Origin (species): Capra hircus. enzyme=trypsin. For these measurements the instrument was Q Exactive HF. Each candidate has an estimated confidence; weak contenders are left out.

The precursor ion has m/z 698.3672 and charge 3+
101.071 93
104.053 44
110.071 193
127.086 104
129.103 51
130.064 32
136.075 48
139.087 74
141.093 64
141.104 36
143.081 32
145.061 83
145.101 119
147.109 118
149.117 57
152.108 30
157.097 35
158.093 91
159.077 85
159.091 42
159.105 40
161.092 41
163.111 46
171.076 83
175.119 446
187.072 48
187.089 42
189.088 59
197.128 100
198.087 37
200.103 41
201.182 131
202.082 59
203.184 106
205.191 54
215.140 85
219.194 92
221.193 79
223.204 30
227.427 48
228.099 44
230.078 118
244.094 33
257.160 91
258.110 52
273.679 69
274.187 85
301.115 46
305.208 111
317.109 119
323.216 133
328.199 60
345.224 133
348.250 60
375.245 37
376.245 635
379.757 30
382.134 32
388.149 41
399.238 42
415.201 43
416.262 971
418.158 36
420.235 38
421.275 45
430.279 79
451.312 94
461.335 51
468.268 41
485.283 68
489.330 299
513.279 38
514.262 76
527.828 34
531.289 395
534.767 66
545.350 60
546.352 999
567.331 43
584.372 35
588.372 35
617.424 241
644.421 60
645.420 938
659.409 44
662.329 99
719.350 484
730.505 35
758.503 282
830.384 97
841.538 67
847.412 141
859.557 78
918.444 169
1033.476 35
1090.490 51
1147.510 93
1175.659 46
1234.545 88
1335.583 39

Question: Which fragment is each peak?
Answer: 175.12 (y(1)), 274.19 (y(2)), 345.22 (y(3)), 416.26 (y(4)), 531.29 (y(5)), 662.33 (y(6)), 719.35 (y(7)), 847.41 (y(8)), 918.44 (y(9)), 1033.48 (y(10)), 1090.49 (y(11)), 1147.51 (y(12)), 1234.55 (y(13)), 1335.58 (y(14)), 376.25 (b(1)), 489.33 (b(2)), 546.35 (b(3)), 645.42 (b(4)), 758.50 (b(5)), 859.56 (b(6)), 1175.66 (b(10)), 158.09 (y(1)-17), 257.16 (y(2)-17), 328.20 (y(3)-17), 399.24 (y(4)-17), 514.26 (y(5)-17), 830.38 (y(8)-17), 841.54 (b(6)-18), 348.25 (a(1)), 461.34 (a(2)), 617.42 (a(4)), 129.10 (int GV-28), 143.08 (int AA), 145.06 (int SG), 157.10 (int GV), 159.08 (int DA-28), 161.09 (int TS-28), 171.08 (int TS-18), 187.07 (int DA), 189.09 (int TS), 197.13 (int LT-18), 200.10 (int AQ), 202.08 (int SGG), 215.14 (int LT), 230.08 (int GGD), 244.09 (int GDA), 258.11 (int N(+0.98)AA), 301.12 (int GGDA), 317.11 (int SGGD), 101.07 (immonium Q), 104.05 (immonium M)

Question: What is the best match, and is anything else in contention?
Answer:
  (+304.21)-AIGVLTSGGDAQGMN(+0.98)AAVR (firm)

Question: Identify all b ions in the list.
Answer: b1, b2, b3, b4, b5, b6 and b10.

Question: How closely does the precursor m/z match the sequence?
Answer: Calculated m/z 698.3703 implies an error of -4.4 ppm.

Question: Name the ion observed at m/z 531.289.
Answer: The peak at m/z 531.289 is assigned to y(5), which represents the last 5 residues (NAAVR), charge 1+.